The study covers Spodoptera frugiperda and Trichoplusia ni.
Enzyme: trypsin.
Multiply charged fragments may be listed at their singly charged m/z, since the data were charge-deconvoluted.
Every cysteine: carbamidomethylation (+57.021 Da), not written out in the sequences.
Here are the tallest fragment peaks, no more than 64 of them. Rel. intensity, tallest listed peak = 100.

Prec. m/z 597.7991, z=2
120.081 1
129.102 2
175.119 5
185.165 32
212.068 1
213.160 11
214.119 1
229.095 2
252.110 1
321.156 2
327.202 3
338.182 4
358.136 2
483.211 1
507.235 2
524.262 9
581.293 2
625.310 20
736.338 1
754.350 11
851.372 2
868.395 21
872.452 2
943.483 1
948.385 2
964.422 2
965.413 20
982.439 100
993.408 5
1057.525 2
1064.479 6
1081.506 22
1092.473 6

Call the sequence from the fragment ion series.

Precursor m/z = 597.7991, charge = 2+, neutral mass = 1193.584 Da.

In the y series, reading runs from the C-terminus and begins at water plus a proton (19.018):
y1 175.119: +156.101 = R
y2 338.182: +163.063 = Y
y3 524.262: +186.080 = W
y4 625.310: +101.048 = T
y5 754.350: +129.040 = E
y6 868.395: +114.045 = N
y7 982.439: +114.044 = N
y8 1081.506: +99.067 = V
Gap between the last y ion and the whole peptide (MH+): 113.08 = L/I

b ions, from the N-terminus, starting at a proton (1.007):
b2 213.160: +212.153 = possibly L/I + V (order not shown)
b3 327.202: +114.042 = N

The match is IVNNETWYR (calculated mass 1193.583 Da). Caveat: nothing in these steps tells L from I.

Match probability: 0.99
Peaks accounted for: y1+ at 175.119, y2+ at 338.182, y3+ at 524.262, y4+ at 625.310, y5+ at 754.350, y6+ at 868.395, y7+ at 982.439, y8+ at 1081.506, b2+ at 213.160, b3+ at 327.202, y2-NH3+ at 321.156, y3-NH3+ at 507.235, y5-H2O+ at 736.338, y6-NH3+ at 851.372, y7-H2O+ at 964.422, y7-NH3+ at 965.413, y7-NH3++ at 483.211, y8-NH3+ at 1064.479, a2+ at 185.165, internal-VN at 214.119, internal-NN at 229.095, internal-NNE at 358.136